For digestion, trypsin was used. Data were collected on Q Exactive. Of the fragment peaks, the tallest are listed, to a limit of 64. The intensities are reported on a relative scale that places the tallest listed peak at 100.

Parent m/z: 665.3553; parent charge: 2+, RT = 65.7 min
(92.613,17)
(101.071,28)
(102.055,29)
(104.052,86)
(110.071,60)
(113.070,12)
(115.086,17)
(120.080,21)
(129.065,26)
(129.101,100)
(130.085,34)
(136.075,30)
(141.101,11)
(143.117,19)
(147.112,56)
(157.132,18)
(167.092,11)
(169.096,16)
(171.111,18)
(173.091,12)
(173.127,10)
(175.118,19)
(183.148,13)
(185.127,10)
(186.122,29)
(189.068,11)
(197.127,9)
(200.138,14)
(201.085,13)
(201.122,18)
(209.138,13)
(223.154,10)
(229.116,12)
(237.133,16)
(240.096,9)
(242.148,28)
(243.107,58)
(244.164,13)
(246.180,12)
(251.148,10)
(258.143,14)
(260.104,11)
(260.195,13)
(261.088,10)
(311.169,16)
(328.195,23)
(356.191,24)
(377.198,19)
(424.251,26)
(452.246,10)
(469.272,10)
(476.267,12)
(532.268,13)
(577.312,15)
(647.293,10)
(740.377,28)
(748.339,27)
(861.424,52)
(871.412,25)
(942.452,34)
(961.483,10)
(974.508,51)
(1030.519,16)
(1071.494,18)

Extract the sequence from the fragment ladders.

The precursor at m/z 665.3553, charge 2+, has a neutral mass of 1328.696 Da.

The y ions, taken from the C-terminus, build up from water plus a proton (19.018):
y1 147.112: +128.094 = K
y2 246.180: +99.068 = V
y ion 532.268: +286.088 = unidentified residues
y ion 647.293: +115.025 = D
y ion 748.339: +101.046 = T
y ion 861.424: +113.085 = L/I
y ion 974.508: +113.084 = L/I
From the last y ion up to MH+: 355.20 = unidentified residues

From a start of one proton (1.007), the b ions read from the N-terminal end:
b ion 129.065: +128.058 = tentatively Q, or A + G, order unknown
b ion 243.107: +114.042 = N
b ion 356.191: +113.084 = L/I
b ion 469.272: +113.081 = L/I

The steps fix <128.058>NLLLTD<286.088>VK, where a mass stands for residues that they leave open. Leu and Ile weigh the same, so both are written L.

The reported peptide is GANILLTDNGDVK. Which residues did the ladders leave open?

GA accounts for the 128.058 gap (calc. 128.059).
NGD accounts for the 286.088 gap (calc. 286.091).
Whole peptide: calculated 1328.694 Da, measured 1328.696.

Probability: 0.99
Peaks accounted for:
m/z 147.112: y1
m/z 246.180: y2
m/z 532.268: y5
m/z 647.293: y6
m/z 748.339: y7
m/z 861.424: y8
m/z 974.508: y9
m/z 129.065: b2
m/z 243.107: b3
m/z 356.191: b4
m/z 469.272: b5
m/z 129.101: y1-18
m/z 130.085: y1-17
m/z 452.246: b5-17
m/z 101.071: a2
m/z 328.195: a4